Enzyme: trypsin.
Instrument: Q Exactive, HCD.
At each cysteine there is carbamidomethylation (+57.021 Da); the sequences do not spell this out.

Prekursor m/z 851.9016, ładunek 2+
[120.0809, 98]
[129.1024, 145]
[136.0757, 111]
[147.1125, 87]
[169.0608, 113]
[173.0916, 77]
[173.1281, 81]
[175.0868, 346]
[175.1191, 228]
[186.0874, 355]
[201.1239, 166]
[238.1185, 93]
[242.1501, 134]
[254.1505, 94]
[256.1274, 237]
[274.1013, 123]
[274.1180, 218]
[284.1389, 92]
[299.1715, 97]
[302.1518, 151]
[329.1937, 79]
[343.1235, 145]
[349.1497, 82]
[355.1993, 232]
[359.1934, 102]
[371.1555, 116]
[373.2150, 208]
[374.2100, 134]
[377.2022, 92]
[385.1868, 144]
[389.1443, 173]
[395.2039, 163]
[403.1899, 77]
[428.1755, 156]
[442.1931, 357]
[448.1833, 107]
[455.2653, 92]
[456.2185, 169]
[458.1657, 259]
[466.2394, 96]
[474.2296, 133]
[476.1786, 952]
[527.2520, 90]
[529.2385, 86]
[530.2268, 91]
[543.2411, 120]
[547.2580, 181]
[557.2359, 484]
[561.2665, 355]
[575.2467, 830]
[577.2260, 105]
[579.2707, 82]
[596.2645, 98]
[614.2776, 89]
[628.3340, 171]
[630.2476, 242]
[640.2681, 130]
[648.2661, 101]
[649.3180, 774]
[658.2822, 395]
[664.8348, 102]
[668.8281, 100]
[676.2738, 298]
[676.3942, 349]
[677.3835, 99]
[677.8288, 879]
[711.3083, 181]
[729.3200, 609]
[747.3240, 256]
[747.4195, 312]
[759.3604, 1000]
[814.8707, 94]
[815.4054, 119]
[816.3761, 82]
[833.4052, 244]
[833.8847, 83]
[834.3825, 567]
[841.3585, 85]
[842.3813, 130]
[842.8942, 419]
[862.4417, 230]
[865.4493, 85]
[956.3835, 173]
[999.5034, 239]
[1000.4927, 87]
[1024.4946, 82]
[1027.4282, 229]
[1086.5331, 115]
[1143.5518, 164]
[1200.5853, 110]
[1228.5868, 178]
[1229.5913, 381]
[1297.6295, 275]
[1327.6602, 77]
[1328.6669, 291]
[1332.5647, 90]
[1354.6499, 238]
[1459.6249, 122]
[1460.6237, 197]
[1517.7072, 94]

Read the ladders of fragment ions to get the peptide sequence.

The neutral mass is 1701.789 Da for the 2+ precursor at m/z 851.9016.

y series, C-terminal end first, starting from the mass of water plus a proton (19.018):
y1 175.1191: +156.1013 = R
y3 395.2039: +220.0848 = maybe G + Y; order not shown
y4 466.2394: +71.0355 = A
y 747.4195: +281.1801 = a gap, not read here
y 862.4417: +115.0222 = D
y 999.5034: +137.0617 = H
y 1086.5331: +87.0297 = S
y 1143.5518: +57.0187 = G
y 1200.5853: +57.0335 = G
y 1297.6295: +97.0442 = P
y 1354.6499: +57.0204 = G
y 1517.7072: +163.0573 = Y
Subtract the last y ion from the whole peptide (MH+): 185.09 = maybe A + N, or G + Q; order not shown

b ladder, read from the N-terminal end, beginning with a proton (1.007):
b2 186.0874: +185.0801 = maybe A + N, or G + Q; order not shown
b3 349.1497: +163.0623 = Y
b 841.3585: +492.2088 = a gap, not read here
b 956.3835: +115.0250 = D
b 1027.4282: +71.0447 = A

Joining the ladders at b 1027.4282 and y 466.2394: 210.14 = maybe L/I + P; order not shown

Combined: [185.0801 Da]YGPGGSHDA[210.14 Da]A[220.0848 Da]R. These steps give only the mass of each gap.

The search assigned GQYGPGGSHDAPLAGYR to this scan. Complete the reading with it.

- GQ: calculated 185.080, observed 185.0801
- PL: calculated 210.137, observed 210.14
- GY: calculated 220.085, observed 220.0848
Calculated mass 1701.786 Da; observed 1701.789 Da.

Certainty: 99%
Annotation: [(136.0757, "imm. Y"), (169.0608, "b2-NH3"), (175.1191, "y1"), (186.0874, "b2"), (242.1501, "internal LAG"), (349.1497, "b3"), (389.1443, "b4-NH3"), (395.2039, "y3"), (466.2394, "y4"), (649.3180, "y13^2"), (668.8281, "y14-H2O^2"), (677.8288, "y14^2"), (747.4195, "y7"), (759.3604, "y15^2"), (814.8707, "y16-NH3^2"), (841.3585, "b9"), (842.8942, "prec-H2O^2"), (862.4417, "y8"), (956.3835, "b10"), (999.5034, "y9"), (1027.4282, "b11"), (1086.5331, "y10"), (1143.5518, "y11"), (1200.5853, "y12"), (1297.6295, "y13"), (1354.6499, "y14"), (1517.7072, "y15")]